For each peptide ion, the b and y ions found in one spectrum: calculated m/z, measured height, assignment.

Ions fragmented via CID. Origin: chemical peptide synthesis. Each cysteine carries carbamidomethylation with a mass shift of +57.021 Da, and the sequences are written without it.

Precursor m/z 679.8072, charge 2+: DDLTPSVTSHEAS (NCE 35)
231.061	1	b2
316.138	3	y6++
344.145	22	b3
365.672	1	y7++
409.188	3	y8++
443.188	2	y4
445.193	49	b4
457.714	5	y9++
508.238	4	y10++
527.246	2	b10++
530.221	6	y5
542.246	2	b5
564.780	11	y11++
591.767	4	b11++
622.294	20	y12++
627.286	43	b12++
629.278	4	b6
631.268	15	y6
728.346	6	b7
730.337	2	y7
817.369	2	y8
829.394	3	b8
914.421	100	y9
916.426	3	b9
1015.469	15	y10
1053.485	1	b10
1182.527	2	b11
1253.564	1	b12

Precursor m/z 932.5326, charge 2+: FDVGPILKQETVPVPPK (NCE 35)
341.218	31	y3
435.758	1	b8++
537.340	10	y5
614.832	1	b11++
629.329	2	b6
636.408	3	y6
723.440	10	y13++
737.456	4	y7
742.413	6	b7
751.951	13	y14++
762.427	1	b14++
801.485	100	y15++
810.953	3	b15++
858.998	2	y16++
859.480	3	b16++
866.498	4	y8
870.508	3	b8
994.557	10	y9
998.567	2	b9
1122.652	13	y10
1127.609	4	b10
1228.657	2	b11
1235.736	7	y11
1327.726	16	b12
1424.778	1	b13
1445.873	2	y13
1502.894	1	y14
1523.847	31	b14

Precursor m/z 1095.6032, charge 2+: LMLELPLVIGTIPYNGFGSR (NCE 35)
466.241	2	y4
487.258	10	b4
523.262	15	y5
600.343	12	b5
697.395	2	b6
810.479	8	b7
852.478	8	y16++
897.421	100	y8
909.548	88	b8
973.541	5	y18++
1010.505	15	y9
1022.632	70	b9
1079.653	25	b10
1111.553	10	y10
1168.575	40	y11
1180.701	32	b11
1281.659	27	y12
1293.785	48	b12
1380.727	5	y13
1553.901	5	b14
1590.864	25	y15

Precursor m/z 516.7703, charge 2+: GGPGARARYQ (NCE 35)
269.124	5	b4
284.154	7	b7++
310.140	16	y2
340.162	11	b5
347.193	2	y5++
362.204	100	b8++
382.712	2	y6++
443.736	66	b9++
459.749	18	y8++
466.241	9	y3
488.260	5	y9++
496.263	34	b6
537.278	30	y4
567.300	7	b7
723.401	7	b8
886.464	7	b9

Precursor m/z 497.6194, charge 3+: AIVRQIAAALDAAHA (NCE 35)
298.151	7	y3
299.153	10	y6++
334.672	7	y7++
341.224	7	b6++
369.188	17	y4
370.190	17	y8++
376.742	28	b7++
405.709	3	y9++
412.261	48	b8++
447.780	100	b9++
462.251	10	y10++
484.215	97	y5
504.322	7	b10++
561.835	21	b11++
568.357	3	b5
597.299	69	y6
632.872	10	b13++
653.865	14	y13++
668.336	24	y7
681.441	7	b6
701.402	93	b14++
710.407	7	y14++
739.373	24	y8
752.478	10	b7
810.410	3	y9
823.515	14	b8
894.552	17	b9

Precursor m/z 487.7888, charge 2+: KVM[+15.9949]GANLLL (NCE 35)
245.186	6	y2
358.270	2	y3
365.699	21	b7++
375.206	2	b3
422.241	100	b8++
472.313	3	y4
503.265	4	b5
600.372	1	y6
617.308	2	b6
730.392	33	b7
843.476	20	b8

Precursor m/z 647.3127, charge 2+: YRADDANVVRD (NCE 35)
290.146	2	y2
320.172	6	b2
389.214	3	y3
391.209	2	b3
453.209	3	b8++
488.283	3	y4
506.236	41	b4
565.781	3	y10++
580.794	63	b10++
602.326	7	y5
621.263	100	b5
673.363	85	y6
692.300	2	b6
788.390	37	y7
806.343	7	b7
903.417	9	y8
905.411	13	b8
974.454	20	y9
1004.480	7	b9

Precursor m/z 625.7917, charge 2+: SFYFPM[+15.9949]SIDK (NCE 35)
235.108	19	b2
262.140	2	y2
353.676	12	y6++
398.171	40	b3
462.256	3	y4
508.742	43	y8++
545.239	29	b4
582.276	1	y9++
609.291	2	y5
642.292	2	b5
706.344	100	y6
789.328	3	b6
853.412	73	y7
989.444	3	b8
1016.476	90	y8
1104.471	2	b9

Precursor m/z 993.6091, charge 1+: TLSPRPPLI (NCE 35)
342.239	7	y3
439.292	100	y4
555.325	95	b5
595.393	2	y5
692.445	40	y6
749.430	1	b7
779.477	9	y7
862.515	24	b8
892.561	6	y8